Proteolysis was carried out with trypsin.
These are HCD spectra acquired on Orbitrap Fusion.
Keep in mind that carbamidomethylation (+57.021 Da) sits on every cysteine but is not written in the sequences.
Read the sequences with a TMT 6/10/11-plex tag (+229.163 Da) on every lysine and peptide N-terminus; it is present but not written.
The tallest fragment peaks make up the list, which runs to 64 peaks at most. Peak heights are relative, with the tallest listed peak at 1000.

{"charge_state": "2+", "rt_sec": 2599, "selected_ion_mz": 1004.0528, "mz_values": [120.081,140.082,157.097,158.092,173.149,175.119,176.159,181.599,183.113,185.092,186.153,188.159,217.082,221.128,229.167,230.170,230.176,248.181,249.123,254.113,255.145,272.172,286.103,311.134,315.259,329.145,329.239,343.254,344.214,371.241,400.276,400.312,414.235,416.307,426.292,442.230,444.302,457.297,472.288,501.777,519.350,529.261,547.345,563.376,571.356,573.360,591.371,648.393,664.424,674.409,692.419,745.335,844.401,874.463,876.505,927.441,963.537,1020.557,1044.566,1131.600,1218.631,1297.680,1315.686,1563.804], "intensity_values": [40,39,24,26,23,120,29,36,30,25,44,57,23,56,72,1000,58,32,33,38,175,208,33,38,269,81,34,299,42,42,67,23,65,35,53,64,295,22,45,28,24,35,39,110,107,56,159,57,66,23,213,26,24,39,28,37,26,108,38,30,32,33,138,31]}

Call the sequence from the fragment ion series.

The precursor at m/z 1004.0528 with charge 2+ has a neutral mass of 2006.091 Da.

Beginning at water plus a proton (19.018), read the y ions from the C-terminus:
y1 175.119: +156.101 = R
y2 272.172: +97.053 = P
y3 371.241: +99.069 = V
y4 472.288: +101.047 = T
y5 571.356: +99.068 = V
y ion 874.463: +303.107 = a stretch of undetermined residues
y ion 1044.566: +170.103 = a gap, perhaps A + V, or G + L/I
y ion 1131.600: +87.034 = S
y ion 1218.631: +87.031 = S
y ion 1315.686: +97.055 = P
y ion 1563.804: +248.118 = a gap, perhaps F + T
What is left from the last y ion to MH+: 443.29 = a gap, perhaps L/I + T, after taking off the terminal +229.16

b ions read from the N-terminal end; the starting point is a proton (1.007):
b1 343.254: +342.247 = L/I with the terminal +229.16
b2 444.302: +101.048 = T
b3 591.371: +147.069 = F
b4 692.419: +101.048 = T
b6 876.505: +184.086 = a gap, perhaps P + S
b7 963.537: +87.032 = S
b8 1020.557: +57.020 = G

The complement of y 874.463 lies 113.09 from b 1020.557: L/I

Combined: LTFTPSSGL<gap 303.107>VTVPR. These steps give only the mass of each gap. Read L as L or I.

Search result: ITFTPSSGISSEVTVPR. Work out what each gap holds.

The gap of 303.107 is SSE, calculated 303.107.
Whole peptide: calculated 2006.089 Da, measured 2006.091.

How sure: very strong
Annotation: 120.081 imm. F, 157.097 PS-CO internal, 158.092 y1-NH3, 175.119 y1, 185.092 PS internal, 217.082 SE internal, 221.128 TF-CO internal, 230.170 intact tag, 249.123 TF internal, 255.145 y2-NH3, 272.172 y2, 315.259 a1, 329.145 PSSG internal, 343.254 b1, 371.241 y3, 416.307 a2, 426.292 b2-H2O, 442.230 PSSGI internal, 444.302 b2, 472.288 y4, 529.261 PSSGIS internal, 563.376 a3, 571.356 y5, 573.360 b3-H2O, 591.371 b3, 664.424 a4, 674.409 b4-H2O, 692.419 b4, 874.463 y8, 876.505 b6, 963.537 b7, 1020.557 b8, 1044.566 y10, 1131.600 y11, 1218.631 y12, 1297.680 y13-H2O, 1315.686 y13, 1563.804 y15